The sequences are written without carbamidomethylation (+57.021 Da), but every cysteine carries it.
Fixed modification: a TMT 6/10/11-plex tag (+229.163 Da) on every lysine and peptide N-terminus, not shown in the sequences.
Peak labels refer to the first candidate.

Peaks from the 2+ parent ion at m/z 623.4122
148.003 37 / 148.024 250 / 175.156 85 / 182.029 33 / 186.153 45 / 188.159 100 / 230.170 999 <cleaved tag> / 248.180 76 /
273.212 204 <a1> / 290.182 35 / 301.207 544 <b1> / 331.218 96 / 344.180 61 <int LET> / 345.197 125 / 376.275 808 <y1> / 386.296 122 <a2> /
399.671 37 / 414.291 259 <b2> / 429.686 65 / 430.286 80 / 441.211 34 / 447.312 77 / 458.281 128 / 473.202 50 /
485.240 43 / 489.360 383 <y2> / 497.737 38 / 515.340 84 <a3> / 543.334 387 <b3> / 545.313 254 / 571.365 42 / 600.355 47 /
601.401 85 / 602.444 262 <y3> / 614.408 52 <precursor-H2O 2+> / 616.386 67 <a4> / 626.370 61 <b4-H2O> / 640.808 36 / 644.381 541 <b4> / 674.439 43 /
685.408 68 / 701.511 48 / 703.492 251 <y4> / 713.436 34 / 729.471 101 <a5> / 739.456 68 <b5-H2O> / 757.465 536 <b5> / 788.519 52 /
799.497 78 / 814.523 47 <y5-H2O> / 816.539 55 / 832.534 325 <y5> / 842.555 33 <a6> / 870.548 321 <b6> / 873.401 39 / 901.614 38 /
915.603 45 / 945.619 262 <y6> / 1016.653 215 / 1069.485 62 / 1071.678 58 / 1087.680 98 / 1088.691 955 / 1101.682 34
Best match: ALETLIK, likely; AIETLIK, long shot

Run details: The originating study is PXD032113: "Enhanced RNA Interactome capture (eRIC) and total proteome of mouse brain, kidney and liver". Sampled organism(s): Mus musculus. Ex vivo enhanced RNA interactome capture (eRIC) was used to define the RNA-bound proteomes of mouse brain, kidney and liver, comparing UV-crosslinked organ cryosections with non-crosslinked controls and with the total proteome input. Sample conditions: strain: C57BL/6J; genotype: wild type. Digestion enzyme: trypsin. Note that the instrument was Orbitrap Fusion Lumos.